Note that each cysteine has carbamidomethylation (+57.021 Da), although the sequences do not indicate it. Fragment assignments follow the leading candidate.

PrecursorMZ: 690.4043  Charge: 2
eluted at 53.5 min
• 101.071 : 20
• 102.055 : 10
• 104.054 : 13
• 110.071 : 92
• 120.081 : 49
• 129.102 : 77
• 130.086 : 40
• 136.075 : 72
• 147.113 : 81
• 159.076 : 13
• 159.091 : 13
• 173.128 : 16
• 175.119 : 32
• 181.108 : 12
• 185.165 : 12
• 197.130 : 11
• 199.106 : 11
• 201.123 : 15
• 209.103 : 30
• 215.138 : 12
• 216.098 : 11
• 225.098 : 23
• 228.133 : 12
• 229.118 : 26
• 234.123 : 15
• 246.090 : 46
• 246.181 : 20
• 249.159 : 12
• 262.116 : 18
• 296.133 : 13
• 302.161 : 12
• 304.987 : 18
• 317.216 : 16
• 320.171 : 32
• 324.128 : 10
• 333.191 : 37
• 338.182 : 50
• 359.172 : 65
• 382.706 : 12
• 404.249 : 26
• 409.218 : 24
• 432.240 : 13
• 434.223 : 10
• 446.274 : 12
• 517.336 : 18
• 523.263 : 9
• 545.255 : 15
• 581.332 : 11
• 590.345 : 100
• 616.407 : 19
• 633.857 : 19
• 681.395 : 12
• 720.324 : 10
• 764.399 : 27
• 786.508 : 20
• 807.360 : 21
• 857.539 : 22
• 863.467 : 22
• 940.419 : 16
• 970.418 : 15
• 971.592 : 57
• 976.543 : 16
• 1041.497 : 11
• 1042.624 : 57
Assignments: 110.07 is imm H, 129.10 is y(1)-H2O, 130.09 is y(1)-NH3, 147.11 is y(1), 159.08 is internal-SA, 173.13 is a(2), 181.11 is internal-HA-CO, 201.12 is b(2), 209.10 is internal-HA, 225.10 is internal-SH, 246.18 is y(2), 296.13 is internal-SHA, 317.22 is y(3), 320.17 is b(3)-H2O, 338.18 is b(3), 382.71 is b(8)++, 404.25 is y(4), 409.22 is b(4), 432.24 is b(9)++, 517.34 is y(5), 523.26 is b(5), 581.33 is y(12)-H2O++, 590.35 is y(12)++, 616.41 is y(6), 633.86 is y(13)++, 681.40 is p-H2O++, 764.40 is b(8), 786.51 is y(8), 857.54 is y(9), 863.47 is b(9), 971.59 is y(10), 976.54 is b(10), 1042.62 is y(11)
Proposed sequence: LSHANAAVVLSAVK
Estimated confidence: 99%
Lower-ranked matches: none
Modified residues: none
Error: +0.6 ppm
Backbone bonds with an ion: 12 of 13
Neutral mass: 1378.794 Da
Residues the ladder does not order: A7-V8

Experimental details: For digestion, trypsin was used. Instrument and fragmentation method: Q Exactive HF-X, HCD.